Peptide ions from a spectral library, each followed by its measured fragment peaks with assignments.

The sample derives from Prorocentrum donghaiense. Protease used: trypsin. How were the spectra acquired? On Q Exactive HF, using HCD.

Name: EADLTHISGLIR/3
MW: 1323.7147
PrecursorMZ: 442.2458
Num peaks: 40
102.055 27 a1
110.071 57 imm H
120.081 100
129.102 68
130.086 48
136.076 22
143.117 15
147.112 69
155.081 51
168.076 10
171.112 9
173.091 11 a2
175.119 37 y1
183.076 22 b2-H2O
191.117 10
195.087 13
197.129 17
201.123 34
218.150 25
223.155 11
239.113 32
251.149 11
288.202 11 y2
297.118 10
303.202 11
349.182 11
352.197 11 int(LTH)
368.100 24
374.240 20
458.310 15 y4
473.307 35
481.182 10
481.250 12
545.339 49 y5
552.281 39
658.424 49 y6
665.359 17
681.257 13
752.305 15
795.483 10 y7
Confidence: secure

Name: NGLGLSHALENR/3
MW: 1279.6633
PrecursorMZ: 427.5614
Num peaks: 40
104.053 9
110.071 95 imm H
112.087 7 imm R-NH3
120.081 100
127.050 32
129.102 49
130.086 8
131.081 20
136.075 10
143.118 50 int(GL-CO)
144.076 34 a2
147.113 21
159.075 7
171.112 24 int(GL)
172.071 51 b2
173.128 24 int(LS-CO)
175.119 47 y1
181.097 19
197.103 8 int(SH-CO)
201.123 10 int(LS)
203.117 24
223.107 30
225.098 38 int(SH)
226.118 10
240.133 25
272.134 7 y2-NH3
285.156 9 b3
289.160 49 y2
296.133 9 int(SHA)
367.209 8
379.207 24
418.202 20 y3
531.289 49 y4
575.313 18 y11-NH3++
581.264 42
595.341 7
602.324 99 y5
694.355 9
739.379 25 y6
826.412 26 y7
Confidence: secure

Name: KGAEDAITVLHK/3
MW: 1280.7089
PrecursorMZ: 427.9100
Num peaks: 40
101.071 16
102.055 19 imm E
110.071 100 imm H
115.087 34
120.081 43 b3-H2O++
129.102 98 y1-H2O
130.086 30 y1-NH3
136.075 24
143.082 18
147.113 35 y1
156.076 17
157.133 74 int(AI-CO)
173.092 13 int(AE-CO)
173.128 20 int(TV-CO)
175.119 21
185.129 20 int(AI)
185.164 59 int(VL-CO)
187.144 8
197.128 8
201.087 12 int(AE)
201.123 17 int(TV)
203.117 16
213.159 15 int(VL)
251.150 28 int(LH)
257.124 15
266.161 33 y2-H2O
284.171 54 y2
316.112 16 int(AED)
386.204 14 b4
397.255 31 y3
451.263 13 int(TVLH)
483.221 13 b5-H2O
496.320 7 y4
501.228 29 b5
554.256 14 b6-H2O
572.265 54 b6
584.375 13
597.372 52 y5
642.331 15
671.371 32
Confidence: secure

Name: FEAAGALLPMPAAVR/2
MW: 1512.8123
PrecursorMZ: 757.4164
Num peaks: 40
101.071 9
110.071 8
120.081 62 imm F
129.102 36
130.086 13
136.076 25
143.118 9 int(AV-CO)
147.113 24
159.091 15
159.113 10
171.112 10 int(AV)
175.119 30 y1
183.148 9
185.165 29
187.144 35
200.103 9 int(AAG)
213.160 15
215.139 38
226.118 13
228.134 9
242.150 8 int(GAL)
249.090 11
249.123 19 a2
249.159 8
260.197 9
277.118 33 b2
339.202 11 int(PAAV)
348.155 26 b3
430.229 24
641.375 14
642.376 65
741.407 100 y7
854.490 35 y8
967.580 22 y9
968.570 10
975.527 17
1024.511 8
1038.610 8 y10
1095.631 19 y11
1166.676 9 y12
Confidence: secure

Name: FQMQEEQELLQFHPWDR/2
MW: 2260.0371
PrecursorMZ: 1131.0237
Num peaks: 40
104.053 3 imm M
120.081 30 imm F
136.076 3
165.102 17
175.119 28 y1
241.081 4
258.108 9 int(QE)
260.106 10 int(QM)
276.134 49 b2
290.145 7 y2
369.138 3 int(QEE-H2O)
371.137 4 int(MQE-H2O)
387.151 7 int(QEE)
388.160 4
389.149 7 int(MQE)
407.174 8 b3
424.201 4
476.224 5 y3
518.197 6
535.230 5 b4
536.223 3 int(HPWD)
556.250 5 y4-NH3
573.277 100 y4
646.248 3
664.273 4 b5
710.335 29 y5
775.296 3
793.320 4 b6
857.403 18 y6
968.434 4 y7-NH3
985.462 19 y7
1050.417 4 b8
1098.546 14 y8
1163.504 3 b9
1211.629 10 y9
1340.668 8 y10
1468.734 7 y11
1597.773 6 y12
1688.777 3 b13
1726.819 6 y13
Confidence: secure